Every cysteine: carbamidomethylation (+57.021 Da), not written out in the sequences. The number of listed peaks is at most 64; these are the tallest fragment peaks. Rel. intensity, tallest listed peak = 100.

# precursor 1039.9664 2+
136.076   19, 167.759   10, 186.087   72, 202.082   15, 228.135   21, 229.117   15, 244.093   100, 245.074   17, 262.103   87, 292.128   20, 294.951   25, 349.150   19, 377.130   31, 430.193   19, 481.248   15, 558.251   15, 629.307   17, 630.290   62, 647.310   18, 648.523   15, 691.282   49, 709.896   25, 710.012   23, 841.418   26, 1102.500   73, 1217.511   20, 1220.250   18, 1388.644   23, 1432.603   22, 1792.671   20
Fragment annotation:
262.103	y2 +QD
377.130	y3 +D
691.282	y6 +SNL
1102.500	y10
1432.603	y13 +SQD
186.087	b2 +GQ
349.150	b3 +Y
647.310	b6 +QGL
1388.644	b13
244.093	y2-H2O
245.074	y2-NH3
629.307	b6-H2O
630.290	b6-NH3
202.082	internal NS
228.135	internal NL
229.117	internal LD
292.128	internal QY
430.193	internal SNLD
136.076	immonium Y
Best match: GQYQGLSQDPNSLSNLDQD
Match confidence: high
Modifications: none | Chemical formula: C85H131N25O36 | Bonds covered: 7 of 18 | Order not shown by the fragments: G1-Q2, Q4-L6, S7-D9, P10-L13, S14-L16, Q18-D19

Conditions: The sample comes from Homo sapiens. Fragmentation method: HCD.